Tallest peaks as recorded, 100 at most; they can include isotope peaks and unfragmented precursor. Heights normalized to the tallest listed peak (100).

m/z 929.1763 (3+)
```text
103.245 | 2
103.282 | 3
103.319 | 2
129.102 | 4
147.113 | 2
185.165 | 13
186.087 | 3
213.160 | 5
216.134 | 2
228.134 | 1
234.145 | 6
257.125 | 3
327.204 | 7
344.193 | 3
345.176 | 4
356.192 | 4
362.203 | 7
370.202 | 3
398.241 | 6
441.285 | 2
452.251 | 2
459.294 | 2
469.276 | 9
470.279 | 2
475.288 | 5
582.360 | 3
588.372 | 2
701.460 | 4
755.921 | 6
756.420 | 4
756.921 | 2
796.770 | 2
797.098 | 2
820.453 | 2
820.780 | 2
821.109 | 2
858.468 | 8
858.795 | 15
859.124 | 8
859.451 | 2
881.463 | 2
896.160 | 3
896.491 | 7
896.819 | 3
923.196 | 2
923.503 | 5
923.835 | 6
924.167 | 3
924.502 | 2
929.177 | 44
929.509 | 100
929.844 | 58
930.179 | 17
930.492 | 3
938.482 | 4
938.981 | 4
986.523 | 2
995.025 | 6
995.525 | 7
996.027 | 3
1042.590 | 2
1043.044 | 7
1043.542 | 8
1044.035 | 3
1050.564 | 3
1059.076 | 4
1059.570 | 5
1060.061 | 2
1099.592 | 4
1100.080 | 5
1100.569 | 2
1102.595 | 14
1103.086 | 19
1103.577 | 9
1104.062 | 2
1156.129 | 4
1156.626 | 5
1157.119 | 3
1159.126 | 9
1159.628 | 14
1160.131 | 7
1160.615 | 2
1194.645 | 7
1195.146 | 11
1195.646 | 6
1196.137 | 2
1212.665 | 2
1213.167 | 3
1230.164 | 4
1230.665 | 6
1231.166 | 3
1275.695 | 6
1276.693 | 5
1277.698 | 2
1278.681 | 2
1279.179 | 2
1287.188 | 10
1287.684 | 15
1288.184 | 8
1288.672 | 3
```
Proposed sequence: VINAAISKLNSAGRDPGAAYDLLIQSK
Confidence: 0.99
Close rivals: none close
Modified residues: none
Theoretical neutral mass: 2784.5134 Da
Mass error: -2.3 ppm
Explained intensity: 83%
Cleavages seen: 17 of 26
Neutral mass: 2784.507 Da
Assignments: 147.113 (y1), 234.145 (y2), 362.203 (y3), 475.288 (y4), 588.372 (y5), 701.460 (y6), 1275.695 (y12), 881.463 (y17(2+)), 938.482 (y18(2+)), 995.025 (y19(2+)), 1059.076 (y20(2+)), 1102.595 (y21(2+)), 1159.126 (y22(2+)), 1194.645 (y23(2+)), 1230.164 (y24(2+)), 1287.188 (y25(2+)), 896.160 (y26(3+)), 213.160 (b2), 327.204 (b3), 398.241 (b4), 469.276 (b5), 582.360 (b6), 755.921 (b15(2+)), 1043.044 (b21(2+)), 1099.592 (b22(2+)), 1156.129 (b23(2+)), 1212.665 (b24(2+)), 129.102 (y1-18), 216.134 (y2-18), 344.193 (y3-18), 345.176 (y3-17), 1278.681 (y25-17(2+)), 452.251 (b5-17), 185.165 (a2), 441.285 (a5), 923.503 (prec-17(3+)), 929.177 (prec(3+)), 186.087 (NA internal), 228.134 (IN internal), 257.125 (NAA internal), 470.279 (b5 iso1), 756.420 (b15(2+) iso1), 756.921 (b15(2+) iso2), 896.491 (y26(3+) iso1), 896.819 (y26(3+) iso2), 923.835 (prec-17(3+) iso1), 924.167 (prec-17(3+) iso2), 924.502 (prec-17(3+) iso3), 929.509 (prec(3+) iso1), 929.844 (prec(3+) iso2), 930.179 (prec(3+) iso3), 938.981 (y18(2+) iso1), 995.525 (y19(2+) iso1), 996.027 (y19(2+) iso2), 1043.542 (b21(2+) iso1), 1044.035 (b21(2+) iso2), 1059.570 (y20(2+) iso1), 1156.626 (b23(2+) iso1), 1157.119 (b23(2+) iso2), 1159.628 (y22(2+) iso1), 1160.131 (y22(2+) iso2), 1195.146 (y23(2+) iso1), 1195.646 (y23(2+) iso2), 1213.167 (b24(2+) iso1), 1230.665 (y24(2+) iso1), 1231.166 (y24(2+) iso2), 1276.693 (y12 iso1), 1277.698 (y12 iso2), 1279.179 (y25-17(2+) iso1), 1287.684 (y25(2+) iso1), 1288.184 (y25(2+) iso2)

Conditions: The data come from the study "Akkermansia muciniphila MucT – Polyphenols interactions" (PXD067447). The specimen is from Akkermansia muciniphila ATCC BAA-835. Digestion: trypsin. Which instrument and fragmentation? Orbitrap Exploris 480 and HCD.